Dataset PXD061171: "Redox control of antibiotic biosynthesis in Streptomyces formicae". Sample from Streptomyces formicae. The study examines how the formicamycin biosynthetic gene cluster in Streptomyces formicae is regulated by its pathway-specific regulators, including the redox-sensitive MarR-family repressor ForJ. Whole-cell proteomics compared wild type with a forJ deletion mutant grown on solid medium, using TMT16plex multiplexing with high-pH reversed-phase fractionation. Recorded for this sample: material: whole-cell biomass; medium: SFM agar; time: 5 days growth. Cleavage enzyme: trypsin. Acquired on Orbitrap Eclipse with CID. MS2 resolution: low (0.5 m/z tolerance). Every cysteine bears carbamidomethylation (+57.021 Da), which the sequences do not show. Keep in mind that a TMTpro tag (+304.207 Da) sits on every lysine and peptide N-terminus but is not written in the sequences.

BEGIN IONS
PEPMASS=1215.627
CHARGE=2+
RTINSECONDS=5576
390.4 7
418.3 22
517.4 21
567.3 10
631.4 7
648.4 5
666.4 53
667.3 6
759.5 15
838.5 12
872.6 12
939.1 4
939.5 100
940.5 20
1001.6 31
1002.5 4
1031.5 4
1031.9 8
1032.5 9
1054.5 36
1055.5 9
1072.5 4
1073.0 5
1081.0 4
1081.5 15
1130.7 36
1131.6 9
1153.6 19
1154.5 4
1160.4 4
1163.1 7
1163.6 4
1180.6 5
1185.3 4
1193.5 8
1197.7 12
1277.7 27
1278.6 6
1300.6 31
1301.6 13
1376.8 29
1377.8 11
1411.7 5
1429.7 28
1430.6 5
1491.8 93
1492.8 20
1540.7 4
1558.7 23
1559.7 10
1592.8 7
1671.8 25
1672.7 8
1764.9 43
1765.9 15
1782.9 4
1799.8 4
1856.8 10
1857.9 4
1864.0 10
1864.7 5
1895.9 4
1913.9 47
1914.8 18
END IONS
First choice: IVGGQLEEFVDTGDVSFSAR
Reliability: very high, 99%
Chemical formula: C101[13C]7H169N25[15N]2O36
Calculated monoisotopic mass: 2429.2399 Da
Intensity explained: 90%
From protein: ABC transporter ATP-binding protein (KY5_1710c, A0A291Q5C0)
Taxon: Streptomyces formicae
Stretches of unproven order: G13-D14, S16-R20
Fragment ions:
| m/z | ion |
|---|---|
| 390.4 | a1 |
| 418.3 | b1 |
| 517.4 | b2 |
| 567.3 | y5 |
| 631.4 | b4 |
| 648.4 | y6-H2O |
| 666.4 | y6 |
| 667.3 | y6 13C |
| 759.5 | b5 |
| 838.5 | y8 |
| 872.6 | b6 |
| 939.5 | y9 |
| 940.5 | y9 13C |
| 1001.6 | b7 |
| 1002.5 | b7 13C |
| 1054.5 | y10 |
| 1055.5 | y10 13C |
| 1130.7 | b8 |
| 1131.6 | b8 13C |
| 1153.6 | y11 |
| 1154.5 | y11 13C |
| 1277.7 | b9 |
| 1278.6 | b9 13C |
| 1300.6 | y12 |
| 1301.6 | y12 13C |
| 1376.8 | b10 |
| 1377.8 | b10 13C |
| 1411.7 | y13-H2O |
| 1429.7 | y13 |
| 1430.6 | y13 13C |
| 1491.8 | b11 |
| 1492.8 | b11 13C |
| 1540.7 | y14-H2O |
| 1558.7 | y14 |
| 1559.7 | y14 13C |
| 1592.8 | b12 |
| 1671.8 | y15 |
| 1672.7 | y15 13C |
| 1764.9 | b14 |
| 1765.9 | b14 13C |
| 1782.9 | y16-NH3 |
| 1799.8 | y16 |
| 1856.8 | y17 |
| 1857.9 | y17 13C |
| 1864.0 | b15 |
| 1895.9 | y18-H2O |
| 1913.9 | y18 |
| 1914.8 | y18 13C |